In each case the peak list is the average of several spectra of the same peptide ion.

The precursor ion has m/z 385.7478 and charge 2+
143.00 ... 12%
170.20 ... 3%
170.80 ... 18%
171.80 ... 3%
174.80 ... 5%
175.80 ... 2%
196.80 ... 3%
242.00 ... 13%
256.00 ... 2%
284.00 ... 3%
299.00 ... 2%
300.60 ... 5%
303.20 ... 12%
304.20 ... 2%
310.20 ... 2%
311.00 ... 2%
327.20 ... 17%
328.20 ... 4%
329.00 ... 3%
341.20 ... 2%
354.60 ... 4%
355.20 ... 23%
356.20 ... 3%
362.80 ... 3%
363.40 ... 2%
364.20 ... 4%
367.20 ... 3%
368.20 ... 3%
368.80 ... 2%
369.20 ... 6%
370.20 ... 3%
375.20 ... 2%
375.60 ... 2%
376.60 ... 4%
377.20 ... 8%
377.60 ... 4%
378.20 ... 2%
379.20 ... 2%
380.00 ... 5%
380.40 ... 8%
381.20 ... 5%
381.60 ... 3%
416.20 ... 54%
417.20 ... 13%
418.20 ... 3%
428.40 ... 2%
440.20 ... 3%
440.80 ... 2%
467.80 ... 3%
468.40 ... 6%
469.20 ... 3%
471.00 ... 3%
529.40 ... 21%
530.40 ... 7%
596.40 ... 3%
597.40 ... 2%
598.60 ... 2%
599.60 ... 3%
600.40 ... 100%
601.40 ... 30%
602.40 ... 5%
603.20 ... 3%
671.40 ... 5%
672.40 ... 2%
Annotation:
303.20,y2
416.20,y3
529.40,y4
600.40,y5
671.40,y6
170.80,b2
242.00,b3
355.20,b4
468.40,b5
596.40,b6
143.00,a2
356.20,b4 isotope
417.20,y3 isotope
469.20,b5 isotope
530.40,y4 isotope
601.40,y5 isotope
672.40,y6 isotope
First choice: VAAILQR, 99%
Formula: C34H63N11O9 | Backbone bonds with an ion: 6 of 6 | Residues whose order the peaks leave open: none

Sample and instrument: Sample from Danio rerio. The experiment used CID for fragmentation. Low-resolution MS/MS; allow 0.5 m/z on fragment masses.